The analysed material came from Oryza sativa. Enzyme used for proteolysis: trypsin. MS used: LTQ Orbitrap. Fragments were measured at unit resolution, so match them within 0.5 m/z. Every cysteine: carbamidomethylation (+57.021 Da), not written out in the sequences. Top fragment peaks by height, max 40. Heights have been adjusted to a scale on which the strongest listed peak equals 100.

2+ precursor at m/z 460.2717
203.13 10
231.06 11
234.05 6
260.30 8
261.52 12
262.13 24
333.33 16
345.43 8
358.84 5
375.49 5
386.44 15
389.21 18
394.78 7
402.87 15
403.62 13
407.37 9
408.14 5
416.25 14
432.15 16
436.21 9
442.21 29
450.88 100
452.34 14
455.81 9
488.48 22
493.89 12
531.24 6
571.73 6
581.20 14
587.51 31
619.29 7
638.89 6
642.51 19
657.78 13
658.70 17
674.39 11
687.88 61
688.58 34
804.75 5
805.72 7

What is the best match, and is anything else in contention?
- NFAVVTLR: 99%

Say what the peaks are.
234.05 a2
262.13 b2
333.33 b3
389.21 y3
432.15 b4
450.88 precursor-H2O(2+)
488.48 y4
531.24 b5
587.51 y5
658.70 y6
805.72 y7

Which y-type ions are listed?
y3, y4, y5, y6 and y7.

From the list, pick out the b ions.
b2, b3, b4 and b5.